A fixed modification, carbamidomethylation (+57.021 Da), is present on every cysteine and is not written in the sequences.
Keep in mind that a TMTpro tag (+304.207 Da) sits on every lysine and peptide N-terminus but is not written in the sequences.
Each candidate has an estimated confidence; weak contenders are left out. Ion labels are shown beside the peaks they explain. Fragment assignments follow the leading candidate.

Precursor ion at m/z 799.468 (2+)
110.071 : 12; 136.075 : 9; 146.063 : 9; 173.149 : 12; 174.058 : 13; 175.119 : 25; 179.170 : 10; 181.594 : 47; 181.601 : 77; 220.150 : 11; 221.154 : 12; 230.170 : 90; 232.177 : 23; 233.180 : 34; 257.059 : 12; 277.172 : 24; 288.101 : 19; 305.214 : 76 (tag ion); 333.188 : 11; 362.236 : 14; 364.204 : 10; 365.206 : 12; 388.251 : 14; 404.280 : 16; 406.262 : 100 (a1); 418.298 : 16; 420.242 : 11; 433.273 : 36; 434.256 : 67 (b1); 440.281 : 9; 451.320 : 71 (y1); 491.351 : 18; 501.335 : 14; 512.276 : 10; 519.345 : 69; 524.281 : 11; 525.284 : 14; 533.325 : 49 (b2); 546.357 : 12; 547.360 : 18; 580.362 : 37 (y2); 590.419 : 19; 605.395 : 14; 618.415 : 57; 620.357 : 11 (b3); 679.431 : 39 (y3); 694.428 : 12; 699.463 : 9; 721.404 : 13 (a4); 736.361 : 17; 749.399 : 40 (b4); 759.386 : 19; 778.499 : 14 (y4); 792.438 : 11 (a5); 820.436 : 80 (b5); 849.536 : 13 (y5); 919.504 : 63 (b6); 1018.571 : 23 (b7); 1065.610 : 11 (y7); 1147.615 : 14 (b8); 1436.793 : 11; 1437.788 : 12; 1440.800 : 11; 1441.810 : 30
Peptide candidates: {"EVSEAVVEK": "99%"}
Modifications: only the fixed ones; Chemical formula: C58[13C]14H122N12[15N]4O23; Share of listed intensity explained: 43%; Source protein: Basement membrane-specific heparan sulfate proteoglycan core protein (Hspg2, Q05793); Residues: 110-118; Taxon: Mus musculus; Precursor neutral mass: 1596.921 Da; Residues whose order the peaks leave open: none

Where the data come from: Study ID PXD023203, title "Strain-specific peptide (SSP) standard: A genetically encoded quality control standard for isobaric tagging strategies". Material from Mus musculus was analysed. Peptides were produced with trypsin as the protease. Data were collected with HCD fragmentation on Orbitrap Eclipse.